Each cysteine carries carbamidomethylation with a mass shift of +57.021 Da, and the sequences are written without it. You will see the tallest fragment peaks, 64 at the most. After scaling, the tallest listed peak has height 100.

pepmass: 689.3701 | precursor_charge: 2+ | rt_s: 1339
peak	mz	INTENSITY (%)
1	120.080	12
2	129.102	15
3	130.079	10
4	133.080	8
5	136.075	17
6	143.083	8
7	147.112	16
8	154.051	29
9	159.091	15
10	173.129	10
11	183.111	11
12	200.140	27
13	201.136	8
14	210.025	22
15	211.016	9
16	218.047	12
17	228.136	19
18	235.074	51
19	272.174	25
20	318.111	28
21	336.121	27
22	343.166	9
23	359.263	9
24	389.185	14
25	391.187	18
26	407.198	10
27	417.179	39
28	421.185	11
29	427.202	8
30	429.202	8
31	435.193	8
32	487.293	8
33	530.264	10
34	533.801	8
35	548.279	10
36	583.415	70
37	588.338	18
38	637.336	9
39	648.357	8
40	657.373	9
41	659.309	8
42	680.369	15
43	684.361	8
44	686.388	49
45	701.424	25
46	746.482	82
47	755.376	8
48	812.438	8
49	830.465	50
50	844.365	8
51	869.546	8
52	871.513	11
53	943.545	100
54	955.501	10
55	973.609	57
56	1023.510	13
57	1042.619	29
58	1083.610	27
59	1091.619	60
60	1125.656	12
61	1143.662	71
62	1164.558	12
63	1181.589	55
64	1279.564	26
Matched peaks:
y1 147.112
y3 359.263
y5 588.338
y6 701.424
y7 830.465
y8 943.545
y9 1042.619
y10 1143.662
b2 235.074
b3 336.121
b4 435.193
b5 548.279
y1-18 129.102
y7-18 812.438
y10-18 1125.656
y11-17^2 637.336
b3-18 318.111
b4-18 417.179
b5-18 530.264
b6-18 659.309
a4 407.198
precursor-64^2 657.373
precursor-18^2 680.369
Proposed peptide: SM(ox)TVLELNDLVK
Match probability: 99%
Other contenders: nothing close
Modified residues: oxidation on M2
Precursor mass error: +2.6 ppm
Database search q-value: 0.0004
Species: Bacillus thuringiensis
Precursor neutral mass: 1376.726 Da
Order not shown by the fragments: S1-M2, N8-D9, L10-V11

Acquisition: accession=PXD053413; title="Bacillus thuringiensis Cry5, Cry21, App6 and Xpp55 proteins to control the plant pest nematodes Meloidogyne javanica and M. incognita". Source species: Bacillus thuringiensis. For digestion, trypsin was used. Data were collected on TripleTOF 6600.